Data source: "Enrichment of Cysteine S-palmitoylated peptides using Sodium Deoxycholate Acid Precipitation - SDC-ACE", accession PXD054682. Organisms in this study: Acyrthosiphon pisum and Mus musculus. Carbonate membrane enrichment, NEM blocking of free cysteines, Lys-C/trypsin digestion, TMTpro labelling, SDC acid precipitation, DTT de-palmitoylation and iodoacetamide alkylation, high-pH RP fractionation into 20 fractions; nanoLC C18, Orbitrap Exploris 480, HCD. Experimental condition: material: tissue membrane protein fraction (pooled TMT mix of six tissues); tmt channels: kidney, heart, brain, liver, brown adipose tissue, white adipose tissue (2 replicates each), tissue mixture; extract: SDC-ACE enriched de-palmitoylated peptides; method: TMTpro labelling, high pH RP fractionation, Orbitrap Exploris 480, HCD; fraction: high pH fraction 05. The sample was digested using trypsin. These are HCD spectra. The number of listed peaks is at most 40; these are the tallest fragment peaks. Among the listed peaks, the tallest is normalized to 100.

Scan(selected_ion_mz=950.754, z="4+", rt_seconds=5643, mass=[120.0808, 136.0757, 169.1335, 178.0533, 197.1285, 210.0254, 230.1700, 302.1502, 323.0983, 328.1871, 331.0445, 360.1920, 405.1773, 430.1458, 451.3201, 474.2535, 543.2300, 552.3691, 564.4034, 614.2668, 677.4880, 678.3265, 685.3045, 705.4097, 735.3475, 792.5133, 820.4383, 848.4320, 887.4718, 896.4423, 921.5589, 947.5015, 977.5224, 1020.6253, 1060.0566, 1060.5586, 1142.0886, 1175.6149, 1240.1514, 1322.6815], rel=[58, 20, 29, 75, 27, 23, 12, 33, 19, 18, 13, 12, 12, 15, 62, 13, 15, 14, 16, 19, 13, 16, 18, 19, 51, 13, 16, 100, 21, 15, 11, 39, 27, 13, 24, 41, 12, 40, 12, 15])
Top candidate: [+304.2071]-EEDGIVLDFPVYPTFPQDFHEVEDLIK[+304.2071] [90%]
Mods: a TMTpro tag on the N-terminus and a TMTpro tag on K27; Share of listed intensity explained: 64%; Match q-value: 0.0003; Source protein: Phenazine biosynthesis-like domain-containing protein 2 (Pbld2, Q9CXN7); Precursor neutral mass: 3798.987 Da; Residues the ladder does not order: E1-D3, L7-D8, P10-Y12, P13-F15, P16-E21
Peak identities:
451.32: y1+
564.40: y2+
677.49: y3+
792.51: y4+
921.56: y5+
1020.63: y6+
887.47: y12++
1060.06: y15++
678.33: b3+
735.35: b4+
848.43: b5+
947.50: b6+
1175.61: b8+
1322.68: b9+
820.44: a5+
169.13: PV-CO internal
197.13: PV internal
328.19: VLD internal
360.19: PVY internal
120.08: immonium F
136.08: immonium Y
1060.56: y15++ M+1